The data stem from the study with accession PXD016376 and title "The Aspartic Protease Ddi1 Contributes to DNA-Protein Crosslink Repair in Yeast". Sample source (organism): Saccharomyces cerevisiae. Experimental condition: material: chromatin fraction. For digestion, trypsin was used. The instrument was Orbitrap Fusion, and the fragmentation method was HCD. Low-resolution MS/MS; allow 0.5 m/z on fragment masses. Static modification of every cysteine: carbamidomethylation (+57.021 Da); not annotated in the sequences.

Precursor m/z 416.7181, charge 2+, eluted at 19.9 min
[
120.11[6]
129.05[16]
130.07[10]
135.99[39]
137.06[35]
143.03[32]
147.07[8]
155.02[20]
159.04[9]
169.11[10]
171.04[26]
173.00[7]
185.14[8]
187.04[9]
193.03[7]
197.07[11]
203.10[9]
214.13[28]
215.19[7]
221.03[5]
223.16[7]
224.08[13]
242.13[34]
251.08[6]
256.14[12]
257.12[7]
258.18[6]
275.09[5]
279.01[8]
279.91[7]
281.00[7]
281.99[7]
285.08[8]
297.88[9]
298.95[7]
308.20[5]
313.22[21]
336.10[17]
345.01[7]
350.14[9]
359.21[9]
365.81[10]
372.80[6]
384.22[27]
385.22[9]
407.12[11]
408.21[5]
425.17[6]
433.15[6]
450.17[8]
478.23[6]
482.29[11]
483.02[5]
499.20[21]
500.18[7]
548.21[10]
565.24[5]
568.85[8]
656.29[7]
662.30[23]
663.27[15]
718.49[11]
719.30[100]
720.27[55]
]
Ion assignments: 155.02 = y(1) +K(+8), 242.13 = y(2) +S, 313.22 = y(3) +A, 384.22 = y(4) +A, 499.20 = y(5) +D, 662.30 = y(6) +Y, 719.30 = y(7) +G, 171.04 = b(2) +IG, 224.08 = y(2)-H2O, 143.03 = a(2), 135.99 = Imm-Y, 385.22 = y(4) 13C, 500.18 = y(5) 13C, 720.27 = y(7) 13C
Peptide candidates:
* IGYDAASK(+8) (99%)
Modified residues: a heavy SILAC label on K8 | Elemental formula: C30[13C]6H57N7[15N]2O13 | Calculated mass: 831.4218 Da | Precursor error: -0.2 ppm | Backbone bonds with an ion: 7 of 7 | Measured neutral mass: 831.422 Da